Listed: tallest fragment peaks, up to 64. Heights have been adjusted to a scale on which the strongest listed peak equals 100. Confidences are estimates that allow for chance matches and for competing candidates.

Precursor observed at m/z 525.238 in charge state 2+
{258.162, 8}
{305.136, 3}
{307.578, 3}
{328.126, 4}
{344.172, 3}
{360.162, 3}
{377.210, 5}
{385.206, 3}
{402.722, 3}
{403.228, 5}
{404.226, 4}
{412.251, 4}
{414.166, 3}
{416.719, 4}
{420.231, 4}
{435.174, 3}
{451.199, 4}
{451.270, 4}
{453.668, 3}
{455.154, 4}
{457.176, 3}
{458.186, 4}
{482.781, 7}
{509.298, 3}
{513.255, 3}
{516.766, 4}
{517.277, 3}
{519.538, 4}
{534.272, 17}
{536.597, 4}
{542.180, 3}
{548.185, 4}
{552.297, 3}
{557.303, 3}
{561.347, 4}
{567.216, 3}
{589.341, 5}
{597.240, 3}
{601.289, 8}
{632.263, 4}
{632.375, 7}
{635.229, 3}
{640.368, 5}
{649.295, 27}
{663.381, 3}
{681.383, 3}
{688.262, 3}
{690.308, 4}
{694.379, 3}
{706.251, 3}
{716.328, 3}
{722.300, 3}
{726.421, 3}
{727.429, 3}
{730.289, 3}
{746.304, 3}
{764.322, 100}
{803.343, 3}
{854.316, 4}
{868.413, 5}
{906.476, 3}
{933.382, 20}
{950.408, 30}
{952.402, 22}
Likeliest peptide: VWDDMLDR, 99%
Modified residues: none | Calculated monoisotopic mass: 1048.4648 Da | Cleavages seen: 5 of 7 | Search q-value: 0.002 | Taxon: Caulobacter vibrioides | Specificity: one end was not made by the enzyme
Fragment ions:
{258.162, 8} <a2>
{305.136, 3} <?>
{307.578, 3} <?>
{328.126, 4} <?>
{344.172, 3} <?>
{360.162, 3} <?>
{377.210, 5} <?>
{385.206, 3} <?>
{402.722, 3} <?>
{403.228, 5} <y3>
{404.226, 4} <?>
{412.251, 4} <?>
{414.166, 3} <?>
{416.719, 4} <?>
{420.231, 4} <?>
{435.174, 3} <?>
{451.199, 4} <?>
{451.270, 4} <?>
{453.668, 3} <?>
{455.154, 4} <?>
{457.176, 3} <?>
{458.186, 4} <?>
{482.781, 7} <?>
{509.298, 3} <?>
{513.255, 3} <?>
{516.766, 4} <?>
{517.277, 3} <?>
{519.538, 4} <?>
{534.272, 17} <y4>
{536.597, 4} <?>
{542.180, 3} <?>
{548.185, 4} <?>
{552.297, 3} <?>
{557.303, 3} <?>
{561.347, 4} <?>
{567.216, 3} <?>
{589.341, 5} <?>
{597.240, 3} <?>
{601.289, 8} <?>
{632.263, 4} <y5-NH3>
{632.375, 7} <?>
{635.229, 3} <?>
{640.368, 5} <?>
{649.295, 27} <y5>
{663.381, 3} <?>
{681.383, 3} <?>
{688.262, 3} <?>
{690.308, 4} <?>
{694.379, 3} <?>
{706.251, 3} <?>
{716.328, 3} <?>
{722.300, 3} <?>
{726.421, 3} <?>
{727.429, 3} <?>
{730.289, 3} <?>
{746.304, 3} <y6-H2O>
{764.322, 100} <y6>
{803.343, 3} <?>
{854.316, 4} <?>
{868.413, 5} <?>
{906.476, 3} <?>
{933.382, 20} <y7-NH3>
{950.408, 30} <y7>
{952.402, 22} <?>

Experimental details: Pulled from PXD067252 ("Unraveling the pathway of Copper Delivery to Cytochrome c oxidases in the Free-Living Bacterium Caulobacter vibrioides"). Sample origin: Caulobacter vibrioides NA1000. Peptides were generated by digestion with trypsin. Spectra from timsTOF Pro.